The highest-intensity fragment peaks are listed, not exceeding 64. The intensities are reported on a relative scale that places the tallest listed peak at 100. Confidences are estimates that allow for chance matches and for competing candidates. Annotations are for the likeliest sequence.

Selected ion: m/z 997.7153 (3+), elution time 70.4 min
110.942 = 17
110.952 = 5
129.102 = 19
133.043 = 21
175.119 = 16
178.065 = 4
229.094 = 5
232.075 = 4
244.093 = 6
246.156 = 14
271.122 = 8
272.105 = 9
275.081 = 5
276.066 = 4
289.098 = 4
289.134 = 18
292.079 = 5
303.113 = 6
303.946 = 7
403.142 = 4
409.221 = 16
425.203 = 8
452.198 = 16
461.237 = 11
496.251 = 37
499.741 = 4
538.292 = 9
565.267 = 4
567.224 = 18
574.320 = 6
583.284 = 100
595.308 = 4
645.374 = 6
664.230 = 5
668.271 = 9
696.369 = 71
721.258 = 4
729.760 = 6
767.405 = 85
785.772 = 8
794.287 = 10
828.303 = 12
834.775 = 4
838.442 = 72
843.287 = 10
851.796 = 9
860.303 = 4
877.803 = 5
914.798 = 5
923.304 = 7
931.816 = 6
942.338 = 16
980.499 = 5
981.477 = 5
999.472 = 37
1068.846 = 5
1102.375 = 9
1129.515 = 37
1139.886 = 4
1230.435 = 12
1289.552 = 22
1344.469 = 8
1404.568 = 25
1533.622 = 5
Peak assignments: 175.119 -> y(1) +R, 246.156 -> y(2) +A, 409.221 -> y(3) +Y, 496.251 -> y(4) +S, 583.284 -> y(5) +S, 696.369 -> y(6) +L, 767.405 -> y(7) +A, 838.442 -> y(8) +A, 499.741 -> y(9)^2 +C(+57.02), 1129.515 -> y(10) +M, 1289.552 -> y(11) +C(+57.02), 1404.568 -> y(12) +D, 1533.622 -> y(13) +E, 289.134 -> b(2) +C(+57.02)K, 452.198 -> b(3) +Y, 567.224 -> b(4) +D, 668.271 -> b(5) +T, 828.303 -> b(6) +C(+57.02), 942.338 -> b(7) +N, 1102.375 -> b(8) +C(+57.02), 1230.435 -> b(9) +Q, 1344.469 -> b(10) +N, 729.760 -> b(11)^2 +N, 794.287 -> b(12)^2 +E, 851.796 -> b(13)^2 +D, 931.816 -> b(14)^2 +C(+57.02), 271.122 -> b(2)-H2O, 272.105 -> b(2)-NH3, 664.230 -> b(10)-NH3^2, 721.258 -> b(11)-NH3^2, 785.772 -> b(12)-NH3^2, 843.287 -> b(13)-NH3^2, 923.304 -> b(14)-NH3^2, 1068.846 -> b(16)-NH3^2, 133.043 -> a(1), 229.094 -> internal-NN, 232.075 -> internal-C(+57.02)A, 244.093 -> internal-NE, 275.081 -> internal-C(+57.02)N, 276.066 -> internal-DC(+57.02), 289.098 -> internal-C(+57.02)Q, 292.079 -> internal-C(+57.02)M, 303.113 -> internal-C(+57.02)AA, 403.142 -> internal-NC(+57.02)Q
Sequence: C(+57.02)KYDTC(+57.02)NC(+57.02)QNNEDC(+57.02)MC(+57.02)AALSSYAR
Certainty: 99%
Modified residues: carbamidomethylation on C1, carbamidomethylation on C6, carbamidomethylation on C8, carbamidomethylation on C14 and carbamidomethylation on C16
Precursor mass error: +2.0 ppm
Intensity explained: 82%
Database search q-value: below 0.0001
Protein match: Mucin-2 (Muc2, Q80Z19)
Organism: Mus musculus

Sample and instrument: Taxon: Mus musculus. Protein digestion was performed with trypsin. Fragmentation by HCD; spectra measured on Q Exactive HF-X.